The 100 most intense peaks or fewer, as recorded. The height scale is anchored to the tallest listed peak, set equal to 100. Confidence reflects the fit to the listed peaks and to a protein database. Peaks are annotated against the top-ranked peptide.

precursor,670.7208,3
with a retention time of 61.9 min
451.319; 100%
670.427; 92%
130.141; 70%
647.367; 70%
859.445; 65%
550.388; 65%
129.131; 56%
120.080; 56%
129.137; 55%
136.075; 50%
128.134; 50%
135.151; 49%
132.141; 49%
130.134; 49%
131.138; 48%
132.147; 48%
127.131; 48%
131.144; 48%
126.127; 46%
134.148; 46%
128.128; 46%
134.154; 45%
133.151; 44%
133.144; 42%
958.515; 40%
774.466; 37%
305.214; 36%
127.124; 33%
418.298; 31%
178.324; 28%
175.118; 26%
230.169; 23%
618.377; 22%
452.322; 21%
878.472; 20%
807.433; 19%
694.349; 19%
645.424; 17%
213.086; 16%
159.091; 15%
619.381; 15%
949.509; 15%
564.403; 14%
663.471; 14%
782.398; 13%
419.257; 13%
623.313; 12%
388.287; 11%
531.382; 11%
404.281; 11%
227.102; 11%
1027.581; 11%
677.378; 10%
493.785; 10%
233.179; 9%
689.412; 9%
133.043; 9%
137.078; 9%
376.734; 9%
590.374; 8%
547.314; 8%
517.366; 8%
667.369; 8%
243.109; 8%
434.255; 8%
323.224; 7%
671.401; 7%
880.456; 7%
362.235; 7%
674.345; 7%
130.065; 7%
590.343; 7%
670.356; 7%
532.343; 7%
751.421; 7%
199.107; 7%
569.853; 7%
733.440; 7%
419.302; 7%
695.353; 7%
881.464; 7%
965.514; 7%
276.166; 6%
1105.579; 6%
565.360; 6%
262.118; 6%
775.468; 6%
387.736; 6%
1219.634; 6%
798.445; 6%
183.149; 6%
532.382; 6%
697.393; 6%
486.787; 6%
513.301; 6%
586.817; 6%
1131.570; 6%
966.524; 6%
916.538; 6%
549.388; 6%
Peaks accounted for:
mz,ion
451.319,y1 +K[TMTpro]
550.388,y2 +V
663.471,y3 +I
419.257,b1 +[TMTpro]-N
532.343,b2 +L
647.367,b3 +D
859.445,b5 +PD
958.515,b6 +V
1105.579,b7 +F
1219.634,b8 +N
120.080,immonium F
305.214,cleaved tag
126.127,tag reporter
127.124,tag reporter
127.131,tag reporter
128.128,tag reporter
128.134,tag reporter
129.131,tag reporter
129.137,tag reporter
130.134,tag reporter
130.141,tag reporter
131.138,tag reporter
131.144,tag reporter
132.141,tag reporter
132.147,tag reporter
133.144,tag reporter
133.151,tag reporter
134.148,tag reporter
134.154,tag reporter
135.151,tag reporter
452.322,y1 13C
Best candidate: [TMTpro]-NLDPDVFNQIVK[TMTpro]
Est. probability: 99%
Alternatives: n/a
Modified residues: a TMTpro tag on the N-terminus and a TMTpro tag on K12 | Chemical formula: C79[13C]14H150N18[15N]4O26 | Precursor mass error: -1.8 ppm | Protein match: RNA polymerase II-associated protein 3 (RPAP3, Q9H6T3) | Position in protein: 585-596 | Protein's organism: Homo sapiens

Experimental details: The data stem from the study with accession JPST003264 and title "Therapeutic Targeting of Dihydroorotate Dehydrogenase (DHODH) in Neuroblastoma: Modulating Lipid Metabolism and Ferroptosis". The sample material stems from Homo sapiens. Sample conditions: strain: SK-N-BE(2)C; material: cells; medium: DMEM with 10% fetal bovine serum; mixed conditions: Regorafenib vs DMSO vehicle, DHODH shRNA knockdown vs LacZ control; fraction: fraction 7. Digestion protease: trypsin. For these measurements the instrument was Orbitrap Fusion Lumos and fragmentation was done by HCD.